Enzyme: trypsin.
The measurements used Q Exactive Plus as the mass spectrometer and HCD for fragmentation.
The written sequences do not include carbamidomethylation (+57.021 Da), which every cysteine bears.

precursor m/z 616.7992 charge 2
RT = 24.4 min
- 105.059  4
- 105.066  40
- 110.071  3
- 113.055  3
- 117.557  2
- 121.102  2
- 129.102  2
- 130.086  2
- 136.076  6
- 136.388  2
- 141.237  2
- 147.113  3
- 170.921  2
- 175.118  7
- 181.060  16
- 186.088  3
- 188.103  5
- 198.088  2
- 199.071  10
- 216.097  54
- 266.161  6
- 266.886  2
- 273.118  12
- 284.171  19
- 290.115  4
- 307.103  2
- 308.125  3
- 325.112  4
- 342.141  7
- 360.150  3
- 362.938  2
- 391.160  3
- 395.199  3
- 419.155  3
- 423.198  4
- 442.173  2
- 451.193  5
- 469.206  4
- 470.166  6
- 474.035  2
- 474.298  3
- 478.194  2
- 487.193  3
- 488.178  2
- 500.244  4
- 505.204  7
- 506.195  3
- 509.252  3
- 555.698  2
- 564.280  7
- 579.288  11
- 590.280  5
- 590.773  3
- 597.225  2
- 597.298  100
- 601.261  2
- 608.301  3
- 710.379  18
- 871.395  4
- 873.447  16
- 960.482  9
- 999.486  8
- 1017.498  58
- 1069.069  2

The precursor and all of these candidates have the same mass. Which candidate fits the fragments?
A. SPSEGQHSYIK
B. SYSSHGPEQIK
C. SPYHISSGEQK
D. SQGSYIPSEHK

Option D, SQGSYIPSEHK. Matched b and y fragment ions: 1 for A, 1 for B, 1 for C and 12 for D.

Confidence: 99%
Marked peaks: 147.113 [y1], 284.171 [y2], 500.244 [y4], 597.298 [y5], 710.379 [y6], 873.447 [y7], 960.482 [y8], 1017.498 [y9], 509.252 [y9++], 216.097 [b2], 273.118 [b3], 360.150 [b4], 129.102 [y1-H2O], 130.086 [y1-NH3], 266.161 [y2-H2O], 395.199 [y3-H2O], 579.288 [y5-H2O], 999.486 [y9-H2O], 564.280 [y10-H2O++], 198.088 [b2-H2O], 199.071 [b2-NH3], 342.141 [b4-H2O], 505.204 [b5-H2O], 188.103 [a2], 186.088 [internal-QG], 290.115 [internal-GSY-H2O], 308.125 [internal-GSY], 451.193 [internal-PSEH], 110.071 [immonium H], 136.076 [immonium Y]